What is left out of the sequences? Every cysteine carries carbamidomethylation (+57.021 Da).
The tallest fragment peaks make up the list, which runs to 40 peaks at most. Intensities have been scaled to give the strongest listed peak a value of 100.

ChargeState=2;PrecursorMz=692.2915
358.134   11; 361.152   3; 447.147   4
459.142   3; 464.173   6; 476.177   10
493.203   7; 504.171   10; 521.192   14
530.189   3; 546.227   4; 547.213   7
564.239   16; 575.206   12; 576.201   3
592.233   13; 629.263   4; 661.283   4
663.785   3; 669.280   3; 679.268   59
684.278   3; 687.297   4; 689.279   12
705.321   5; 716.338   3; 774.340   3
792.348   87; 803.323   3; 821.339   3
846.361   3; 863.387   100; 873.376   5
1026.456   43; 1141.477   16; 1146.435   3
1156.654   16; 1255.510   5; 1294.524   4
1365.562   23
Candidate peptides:
  GANDYALDEMER 99%
PTMs: none | Theoretical neutral mass: 1382.5772 Da | Precursor error: -6.4 ppm | Bonds covered: 8 of 11 | Organism: Periconia digitata | Measured neutral mass: 1382.568 Da | Order not shown by the fragments: E9-R12
Fragment ions: 564.239 y4, 679.268 y5 +D, 792.348 y6 +L, 863.387 y7 +A, 1026.456 y8 +Y, 1141.477 y9 +D, 1255.510 y10 +N, 663.785 y11++ +A, 358.134 b4, 521.192 b5 +Y, 592.233 b6 +A, 705.321 b7 +L, 546.227 y4-H2O, 547.213 y4-NH3, 774.340 y6-H2O, 846.361 y7-NH3, 504.171 b5-NH3, 575.206 b6-NH3, 687.297 b7-H2O, 803.323 b8-NH3, 493.203 a5, 464.173 int. ANDY

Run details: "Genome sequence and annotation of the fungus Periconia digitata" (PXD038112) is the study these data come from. Biological source: Periconia digitata. Conditions of this sample: strain: Y3 (CNCM I-4278); material: mycelium. The peptides result from digestion with trypsin. What were the spectra measured on? timsTOF Pro.